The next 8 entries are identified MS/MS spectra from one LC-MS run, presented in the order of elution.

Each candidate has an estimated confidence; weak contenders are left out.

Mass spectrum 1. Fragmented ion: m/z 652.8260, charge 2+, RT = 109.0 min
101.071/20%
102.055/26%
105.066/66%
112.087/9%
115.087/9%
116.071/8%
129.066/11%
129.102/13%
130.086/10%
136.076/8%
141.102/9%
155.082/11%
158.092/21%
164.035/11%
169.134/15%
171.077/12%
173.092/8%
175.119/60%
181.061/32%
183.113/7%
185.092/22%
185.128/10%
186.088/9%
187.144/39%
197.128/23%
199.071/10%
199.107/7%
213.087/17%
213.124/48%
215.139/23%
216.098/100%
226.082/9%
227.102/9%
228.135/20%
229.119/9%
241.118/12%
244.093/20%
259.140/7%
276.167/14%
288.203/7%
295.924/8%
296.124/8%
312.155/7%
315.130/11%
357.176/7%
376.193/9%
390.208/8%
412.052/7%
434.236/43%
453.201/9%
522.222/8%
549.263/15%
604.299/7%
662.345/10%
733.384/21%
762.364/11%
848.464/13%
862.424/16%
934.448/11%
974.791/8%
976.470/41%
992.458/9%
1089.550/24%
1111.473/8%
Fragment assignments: imm Q = 101.07; imm E = 102.06; imm R-NH3 = 112.09; y1-NH3 = 158.09; y1 = 175.12; b2-NH3 = 199.07; b2 = 216.10; y2-NH3 = 259.14; y2 = 276.17; b3-NH3 = 312.16; NEA internal = 315.13; INE internal = 357.18; y4 = 434.24; y5 = 549.26; y6 = 662.35; y7 = 733.38; y8 = 862.42; y9 = 976.47; y10 = 1089.55
Assignment: SQINEALDGTTR
How sure: very high

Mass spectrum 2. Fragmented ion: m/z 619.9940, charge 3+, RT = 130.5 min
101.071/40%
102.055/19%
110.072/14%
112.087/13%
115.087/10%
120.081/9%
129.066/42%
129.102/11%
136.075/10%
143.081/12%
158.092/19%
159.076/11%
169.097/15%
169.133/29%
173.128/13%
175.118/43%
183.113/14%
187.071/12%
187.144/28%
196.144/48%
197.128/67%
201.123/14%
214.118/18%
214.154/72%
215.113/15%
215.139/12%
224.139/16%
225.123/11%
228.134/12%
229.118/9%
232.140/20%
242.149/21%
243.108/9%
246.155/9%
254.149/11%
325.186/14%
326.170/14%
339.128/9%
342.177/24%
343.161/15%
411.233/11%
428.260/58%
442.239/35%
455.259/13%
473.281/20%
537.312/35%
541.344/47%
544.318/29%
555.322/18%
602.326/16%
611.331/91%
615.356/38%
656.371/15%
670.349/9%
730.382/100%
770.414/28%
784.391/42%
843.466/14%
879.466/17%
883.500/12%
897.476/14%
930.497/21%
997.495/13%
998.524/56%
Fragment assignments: imm Q = 101.07; imm E = 102.06; imm R-NH3 = 112.09; y1-NH3 = 158.09; y1 = 175.12; b2 = 214.12; y2 = 246.16; b3 = 342.18; b4 = 455.26; y4 = 473.28; y5 = 544.32; y6 = 615.36; y7 = 730.38; y8 = 843.47; y9 = 930.50; b10-H2O = 997.50
Assignment: VNQIGSVTESIDAANLAR
How sure: very high

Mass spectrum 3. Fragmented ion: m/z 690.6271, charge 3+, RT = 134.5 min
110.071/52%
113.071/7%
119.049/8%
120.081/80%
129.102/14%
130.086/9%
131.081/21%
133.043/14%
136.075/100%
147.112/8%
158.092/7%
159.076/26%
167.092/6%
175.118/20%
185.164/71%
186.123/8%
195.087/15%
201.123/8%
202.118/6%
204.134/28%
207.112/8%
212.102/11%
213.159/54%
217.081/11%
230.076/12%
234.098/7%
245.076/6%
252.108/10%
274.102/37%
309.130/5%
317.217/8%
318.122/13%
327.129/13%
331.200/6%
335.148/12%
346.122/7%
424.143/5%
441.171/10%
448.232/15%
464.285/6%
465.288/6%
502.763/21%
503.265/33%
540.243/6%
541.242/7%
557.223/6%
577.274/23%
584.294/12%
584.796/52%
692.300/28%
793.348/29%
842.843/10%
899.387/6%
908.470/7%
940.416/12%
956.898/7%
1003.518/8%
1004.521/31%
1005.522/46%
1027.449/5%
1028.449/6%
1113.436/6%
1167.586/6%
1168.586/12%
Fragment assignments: imm H = 110.07; imm F = 120.08; a2 = 131.08; imm C(cam) = 133.04; y1-NH3 = 158.09; b2 = 159.08; y1 = 175.12; GGH internal = 252.11; b3 = 274.10; GGHG internal = 309.13; y2-NH3 = 318.12; y2 = 335.15; TDE internal = 346.12; y3 = 448.23; y4 = 577.27; y5 = 692.30; y6 = 793.35; y7 = 940.42; y8 = 1027.45; y8+i = 1028.45
Assignment: TGDLGGHGTC(cam)SSFTDEIC(cam)R
How sure: very high

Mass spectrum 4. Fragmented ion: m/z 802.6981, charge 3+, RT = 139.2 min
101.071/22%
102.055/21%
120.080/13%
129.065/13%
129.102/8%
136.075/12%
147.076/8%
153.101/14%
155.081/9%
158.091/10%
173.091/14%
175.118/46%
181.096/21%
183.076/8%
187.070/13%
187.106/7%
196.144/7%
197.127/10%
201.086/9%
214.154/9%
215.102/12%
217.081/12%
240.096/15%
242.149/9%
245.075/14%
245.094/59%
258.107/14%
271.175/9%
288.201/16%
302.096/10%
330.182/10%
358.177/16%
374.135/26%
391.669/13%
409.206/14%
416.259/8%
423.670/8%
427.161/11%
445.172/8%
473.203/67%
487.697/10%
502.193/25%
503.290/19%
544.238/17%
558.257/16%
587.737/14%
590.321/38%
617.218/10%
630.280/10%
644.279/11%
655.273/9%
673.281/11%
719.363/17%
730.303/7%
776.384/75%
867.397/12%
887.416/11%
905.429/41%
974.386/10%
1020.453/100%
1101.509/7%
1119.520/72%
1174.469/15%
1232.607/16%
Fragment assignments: imm Q = 101.07; a1 = 102.06; y1-NH3 = 158.09; a2 = 173.09; y1 = 175.12; b2-H2O = 183.08; EG internal = 187.07; VD-CO internal = 187.11; b2 = 201.09; QI-CO internal = 214.15; VD internal = 215.10; ES internal = 217.08; EQ-H2O internal = 240.10; QI internal = 242.15; DE internal = 245.08; PM(ox) internal = 245.09; EQ internal = 258.11; y2-NH3 = 271.18; y2 = 288.20; DEG internal = 302.10; PM(ox)I internal = 358.18; PM(ox)E internal = 374.14; y3 = 416.26; b4-H2O = 427.16; b4 = 445.17; PM(ox)ID internal = 473.20; PM(ox)EQ internal = 502.19; y4 = 503.29; b5 = 558.26; y5 = 590.32; b6-H2O = 655.27; b6 = 673.28; y6 = 719.36; y7 = 776.38; y15²⁺ = 867.40; y8-H2O = 887.42; y8 = 905.43; y9 = 1020.45; y10-H2O = 1101.51; y10 = 1119.52; b10 = 1174.47; y11 = 1232.61
Assignment: EAPM(ox)IDPM(ox)EQIVDEGESSQIR
How sure: very high

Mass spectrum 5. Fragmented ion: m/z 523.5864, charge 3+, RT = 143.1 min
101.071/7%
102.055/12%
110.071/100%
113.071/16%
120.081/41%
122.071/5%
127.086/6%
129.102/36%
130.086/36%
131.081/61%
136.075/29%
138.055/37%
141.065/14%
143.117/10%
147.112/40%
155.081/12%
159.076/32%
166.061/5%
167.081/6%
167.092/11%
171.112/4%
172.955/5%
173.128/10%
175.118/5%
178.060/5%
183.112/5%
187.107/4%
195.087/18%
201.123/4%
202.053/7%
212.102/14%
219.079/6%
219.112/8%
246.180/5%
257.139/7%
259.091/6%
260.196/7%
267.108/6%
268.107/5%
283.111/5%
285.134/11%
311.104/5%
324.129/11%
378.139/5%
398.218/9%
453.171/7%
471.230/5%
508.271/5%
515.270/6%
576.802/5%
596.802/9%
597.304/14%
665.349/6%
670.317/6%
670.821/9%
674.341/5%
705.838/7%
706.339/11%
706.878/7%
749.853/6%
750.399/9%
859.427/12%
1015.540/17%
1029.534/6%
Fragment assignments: imm E = 102.06; imm H = 110.07; imm F = 120.08; y1-H2O = 129.10; y1-NH3 = 130.09; a2 = 131.08; imm Y = 136.08; b2-H2O = 141.07; GI-CO internal = 143.12; y1 = 147.11; b2 = 159.08; GH-CO internal = 167.09; GI internal = 171.11; GH internal = 195.09; b3-H2O = 212.10; AM(ox) internal = 219.08; EE internal = 259.09; y2 = 260.20; HE internal = 267.11; M(ox)Y-CO internal = 283.11; M(ox)Y internal = 311.10; GHE internal = 324.13; GHEE internal = 453.17; y9²⁺ = 515.27; y10²⁺ = 596.80; y5 = 665.35; y11²⁺ = 670.32; y11²⁺+i = 670.82; y12²⁺ = 705.84; y12²⁺+i = 706.34; y7 = 859.43; y9 = 1029.53
Assignment: ASAM(ox)YGIGHEEFLK
How sure: very high

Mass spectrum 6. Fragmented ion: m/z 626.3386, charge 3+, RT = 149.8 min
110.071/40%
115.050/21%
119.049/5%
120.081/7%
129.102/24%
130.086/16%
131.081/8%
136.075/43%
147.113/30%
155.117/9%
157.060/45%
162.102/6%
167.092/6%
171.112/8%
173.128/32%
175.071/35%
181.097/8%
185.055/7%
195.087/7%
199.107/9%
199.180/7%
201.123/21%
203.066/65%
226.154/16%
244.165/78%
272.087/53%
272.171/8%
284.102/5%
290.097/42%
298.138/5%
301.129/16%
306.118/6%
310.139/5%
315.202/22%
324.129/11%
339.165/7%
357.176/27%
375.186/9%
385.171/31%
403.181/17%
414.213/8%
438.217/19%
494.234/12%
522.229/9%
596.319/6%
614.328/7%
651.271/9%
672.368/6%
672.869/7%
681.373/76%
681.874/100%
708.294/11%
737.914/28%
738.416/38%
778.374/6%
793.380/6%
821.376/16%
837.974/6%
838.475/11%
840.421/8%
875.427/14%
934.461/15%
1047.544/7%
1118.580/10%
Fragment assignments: imm H = 110.07; y1-H2O = 129.10; y1-NH3 = 130.09; y1 = 147.11; GH-CO internal = 167.09; GI internal = 171.11; SI-CO internal = 173.13; a2 = 175.07; PT-H2O internal = 181.10; b2-H2O = 185.06; GH internal = 195.09; PT internal = 199.11; SI internal = 201.12; b2 = 203.07; y2-H2O = 226.15; y2 = 244.17; b3-H2O = 272.09; b3 = 290.10; EGH-H2O internal = 306.12; y3 = 315.20; EGH internal = 324.13; a4 = 375.19; b4-H2O = 385.17; b4 = 403.18; PTEGH internal = 522.23; PTEGHE internal = 651.27; y13-H2O²⁺ = 672.37; y13-H2O²⁺+i = 672.87; y13²⁺ = 681.37; y13²⁺+i = 681.87; y14²⁺ = 737.91; y14²⁺+i = 738.42; y16²⁺ = 837.97; y16²⁺+i = 838.48
Assignment: SDSIIPTEGHEGILIAPK
How sure: high

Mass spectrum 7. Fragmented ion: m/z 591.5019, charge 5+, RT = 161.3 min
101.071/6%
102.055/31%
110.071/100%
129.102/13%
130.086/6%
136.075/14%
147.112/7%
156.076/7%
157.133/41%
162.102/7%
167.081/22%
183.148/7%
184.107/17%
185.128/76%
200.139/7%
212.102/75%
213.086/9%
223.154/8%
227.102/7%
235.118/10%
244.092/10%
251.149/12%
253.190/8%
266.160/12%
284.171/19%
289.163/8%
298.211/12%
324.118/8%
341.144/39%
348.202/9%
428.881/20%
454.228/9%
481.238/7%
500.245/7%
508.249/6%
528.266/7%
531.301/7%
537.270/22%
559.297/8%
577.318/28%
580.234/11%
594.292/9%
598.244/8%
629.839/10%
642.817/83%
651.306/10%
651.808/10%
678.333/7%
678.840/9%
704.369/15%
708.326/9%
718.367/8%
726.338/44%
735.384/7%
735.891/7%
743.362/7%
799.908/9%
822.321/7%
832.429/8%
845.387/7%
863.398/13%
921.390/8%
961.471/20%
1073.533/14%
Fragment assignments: imm Q = 101.07; imm E = 102.06; imm H = 110.07; y1-H2O = 129.10; y1-NH3 = 130.09; y1 = 147.11; a2 = 157.13; PN-CO internal = 184.11; b2 = 185.13; PN internal = 212.10; PD internal = 213.09; IH-CO internal = 223.15; EP internal = 227.10; HP internal = 235.12; DQ internal = 244.09; IH internal = 251.15; y2-H2O = 266.16; y2 = 284.17; b3 = 298.21; PDQ internal = 341.14; PLH internal = 348.20; y11³⁺ = 428.88; LPDQ internal = 454.23; y4 = 500.25; HIQE internal = 508.25; y9-H2O²⁺ = 528.27; y9²⁺ = 537.27; PNPLH internal = 559.30; PESEH internal = 580.23; y10²⁺ = 594.29; b11²⁺ = 629.84; y11²⁺ = 642.82; y12²⁺ = 678.33; y12²⁺+i = 678.84; PDQIHI internal = 704.37; y6-H2O = 708.33; y6 = 726.34; b13²⁺ = 735.38; b13²⁺+i = 735.89; b14²⁺ = 799.91; y7-H2O = 845.39; y7 = 863.40; y9 = 1073.53
Assignment: IALPDQIHIQEPNEAPNPLHPESEHK
How sure: very high

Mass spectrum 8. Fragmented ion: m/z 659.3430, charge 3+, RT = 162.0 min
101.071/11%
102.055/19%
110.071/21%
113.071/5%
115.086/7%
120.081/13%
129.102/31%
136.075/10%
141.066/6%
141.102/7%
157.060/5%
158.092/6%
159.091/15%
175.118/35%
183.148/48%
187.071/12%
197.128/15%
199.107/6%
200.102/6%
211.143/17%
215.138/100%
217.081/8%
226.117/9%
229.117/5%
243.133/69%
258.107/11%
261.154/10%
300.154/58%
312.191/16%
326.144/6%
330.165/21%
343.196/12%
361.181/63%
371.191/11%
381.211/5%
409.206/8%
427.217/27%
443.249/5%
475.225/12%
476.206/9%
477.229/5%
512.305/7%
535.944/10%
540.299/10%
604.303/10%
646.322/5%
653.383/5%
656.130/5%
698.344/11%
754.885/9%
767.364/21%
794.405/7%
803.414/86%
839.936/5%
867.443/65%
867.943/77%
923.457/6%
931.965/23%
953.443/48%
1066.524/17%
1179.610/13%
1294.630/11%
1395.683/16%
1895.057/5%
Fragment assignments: imm E = 102.06; imm Y = 136.08; y1-NH3 = 158.09; imm W = 159.09; y1 = 175.12; PL-CO internal = 183.15; EG internal = 187.07; PL internal = 211.14; a2 = 215.14; TD internal = 217.08; GAP internal = 226.12; DL internal = 229.12; b2 = 243.13; EGA internal = 258.11; b3 = 300.15; PLT internal = 312.19; LTD internal = 330.17; a4 = 343.20; y3 = 361.18; b4 = 371.19; PLTD internal = 427.22; LTDL internal = 443.25; y4 = 476.21; y7²⁺ = 477.23; PLTDL internal = 540.30; y5 = 604.30; PLTDLI internal = 653.38; y11²⁺ = 698.34; y12²⁺ = 754.89; y6 = 767.36; y13-H2O²⁺ = 794.41; y13²⁺ = 803.41; y15²⁺ = 867.44; y15²⁺+i = 867.94; y16-NH3²⁺ = 923.46; y16²⁺ = 931.97; y7 = 953.44; y8 = 1066.52; y9 = 1179.61; y10 = 1294.63; y11 = 1395.68
Assignment: IEGAPLTDLIWYKDGER
How sure: very high

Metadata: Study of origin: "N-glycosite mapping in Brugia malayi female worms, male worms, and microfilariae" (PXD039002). Sample from Brugia malayi. Sample conditions: material: whole worms; time: adult male; treatment: PNGase F deglycosylation in 18O water; extract: total tryptic peptides (no enrichment). enzyme=trypsin. Mass spectrometer used: Q Exactive.